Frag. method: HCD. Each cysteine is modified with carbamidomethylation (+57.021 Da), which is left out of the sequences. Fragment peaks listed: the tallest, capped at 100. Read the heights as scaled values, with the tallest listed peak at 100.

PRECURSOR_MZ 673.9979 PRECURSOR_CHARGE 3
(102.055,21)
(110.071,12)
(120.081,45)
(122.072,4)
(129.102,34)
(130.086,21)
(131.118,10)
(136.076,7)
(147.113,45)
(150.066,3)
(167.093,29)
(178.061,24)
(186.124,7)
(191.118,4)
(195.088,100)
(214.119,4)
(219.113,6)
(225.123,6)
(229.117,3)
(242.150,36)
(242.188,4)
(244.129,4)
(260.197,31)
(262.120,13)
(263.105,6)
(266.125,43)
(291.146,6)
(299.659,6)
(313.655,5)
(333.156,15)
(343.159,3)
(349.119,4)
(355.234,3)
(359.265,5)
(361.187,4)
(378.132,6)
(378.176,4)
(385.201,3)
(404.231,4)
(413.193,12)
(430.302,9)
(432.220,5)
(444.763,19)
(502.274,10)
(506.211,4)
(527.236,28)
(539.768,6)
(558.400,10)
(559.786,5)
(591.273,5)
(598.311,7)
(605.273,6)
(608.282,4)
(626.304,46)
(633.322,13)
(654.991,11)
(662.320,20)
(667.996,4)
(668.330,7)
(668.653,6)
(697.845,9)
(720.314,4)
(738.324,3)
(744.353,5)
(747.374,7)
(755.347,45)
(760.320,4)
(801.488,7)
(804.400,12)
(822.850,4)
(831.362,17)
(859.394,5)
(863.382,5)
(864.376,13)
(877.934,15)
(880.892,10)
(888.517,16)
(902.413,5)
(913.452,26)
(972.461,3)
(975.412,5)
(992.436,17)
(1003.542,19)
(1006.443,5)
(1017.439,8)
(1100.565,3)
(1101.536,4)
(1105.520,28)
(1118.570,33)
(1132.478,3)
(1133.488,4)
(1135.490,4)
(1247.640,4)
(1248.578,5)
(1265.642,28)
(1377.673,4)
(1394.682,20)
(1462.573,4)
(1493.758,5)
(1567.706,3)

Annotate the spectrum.
102.055 -> imm(E), 110.071 -> imm(H), 120.081 -> imm(F), 129.102 -> y1-H2O, 130.086 -> y1-NH3, 147.113 -> y1, 167.093 -> a2, 186.124 -> NV-CO internal, 191.118 -> AF-CO internal, 195.088 -> b2, 214.119 -> NV internal, 219.113 -> AF internal, 229.117 -> VE internal, 242.188 -> y2-H2O, 244.129 -> DK internal, 260.197 -> y2, 262.120 -> FN internal, 263.105 -> FD internal, 266.125 -> b3, 313.655 -> b6(2+), 333.156 -> AFN internal, 343.159 -> NVE internal, 359.265 -> y3, 361.187 -> FNV internal, 378.132 -> FDD internal, 378.176 -> b7(2+), 385.201 -> a4, 413.193 -> b4, 430.302 -> y4, 444.763 -> y8(2+), 502.274 -> y9(2+), 527.236 -> b5, 558.400 -> y5, 559.786 -> y10(2+), 598.311 -> a6, 626.304 -> b6, 633.322 -> y11(2+), 654.991 -> y17(3+), 667.996 -> precursor-H2O(3+), 668.330 -> precursor-H2O(3+) 13C, 697.845 -> y12(2+), 738.324 -> b7-NH3, 747.374 -> y13(2+), 755.347 -> b7, 801.488 -> y7, 804.400 -> y14(2+), 822.850 -> b15-NH3(2+), 831.362 -> b15(2+), 877.934 -> y15(2+), 880.892 -> b16(2+), 888.517 -> y8, 902.413 -> b8, 913.452 -> y16(2+), 1003.542 -> y9, 1017.439 -> b9, 1100.565 -> y10-H2O, 1101.536 -> y10-NH3, 1118.570 -> y10, 1132.478 -> b10, 1133.488 -> b10 13C, 1265.642 -> y11, 1394.682 -> y12, 1493.758 -> y13

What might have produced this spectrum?
GHAFNVEFDDSQDKAVLK
Estimated probability: 99%